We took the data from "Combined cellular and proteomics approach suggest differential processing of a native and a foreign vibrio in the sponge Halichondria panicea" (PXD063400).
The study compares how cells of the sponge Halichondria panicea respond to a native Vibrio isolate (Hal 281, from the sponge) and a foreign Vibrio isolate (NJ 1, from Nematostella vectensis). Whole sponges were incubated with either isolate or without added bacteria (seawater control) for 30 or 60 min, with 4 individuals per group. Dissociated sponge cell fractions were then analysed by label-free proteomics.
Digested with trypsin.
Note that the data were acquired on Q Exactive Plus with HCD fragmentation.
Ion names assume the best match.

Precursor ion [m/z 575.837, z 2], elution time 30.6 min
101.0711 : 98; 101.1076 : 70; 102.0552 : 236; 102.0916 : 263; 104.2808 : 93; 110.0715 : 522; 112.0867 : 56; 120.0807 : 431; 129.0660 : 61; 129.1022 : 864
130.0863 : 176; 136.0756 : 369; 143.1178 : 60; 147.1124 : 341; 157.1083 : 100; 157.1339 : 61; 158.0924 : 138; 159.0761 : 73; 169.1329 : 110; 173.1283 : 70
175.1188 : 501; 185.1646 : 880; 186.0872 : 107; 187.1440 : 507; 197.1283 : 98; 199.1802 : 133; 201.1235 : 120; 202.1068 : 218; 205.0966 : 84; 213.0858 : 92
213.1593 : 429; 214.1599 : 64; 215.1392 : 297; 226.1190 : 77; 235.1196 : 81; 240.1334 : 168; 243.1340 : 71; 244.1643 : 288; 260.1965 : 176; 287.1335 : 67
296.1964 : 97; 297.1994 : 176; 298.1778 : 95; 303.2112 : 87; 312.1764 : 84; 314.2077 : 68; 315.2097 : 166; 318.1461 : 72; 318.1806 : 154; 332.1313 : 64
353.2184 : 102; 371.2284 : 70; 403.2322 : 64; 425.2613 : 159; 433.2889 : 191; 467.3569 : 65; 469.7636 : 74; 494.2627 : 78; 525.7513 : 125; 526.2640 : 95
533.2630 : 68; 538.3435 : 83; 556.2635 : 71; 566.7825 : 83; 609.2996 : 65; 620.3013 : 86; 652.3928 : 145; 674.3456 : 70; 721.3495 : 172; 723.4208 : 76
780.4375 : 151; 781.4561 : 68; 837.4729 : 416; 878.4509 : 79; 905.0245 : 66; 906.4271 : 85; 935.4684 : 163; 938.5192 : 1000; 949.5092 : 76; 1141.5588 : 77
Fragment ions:
- 175.12: y1+ +R
- 312.18: y2+ +H
- 425.26: y3+ +L
- 538.34: y4+ +I
- 652.39: y5+ +N
- 723.42: y6+ +A
- 780.44: y7+ +G
- 837.47: y8+ +G
- 938.52: y9+ +T
- 469.76: y9++
- 213.16: b2+ +VL
- 314.21: b3+ +T
- 371.23: b4+ +G
- 157.11: y1-H2O+
- 158.09: y1-NH3+
- 318.18: y5-NH3++
- 296.20: b3-H2O+
- 353.22: b4-H2O+
- 185.16: a2+
- 186.09: internal-GGA
- 287.13: internal-TGGA
- 110.07: imm(H)
- 112.09: imm(R-NH3)
Leading candidate: VLTGGANILHR
Assignment confidence: 0.99
Mods: none; Matched intensity: 40%; Backbone bonds with an ion: 9 of 10; Termini: one end was not made by the enzyme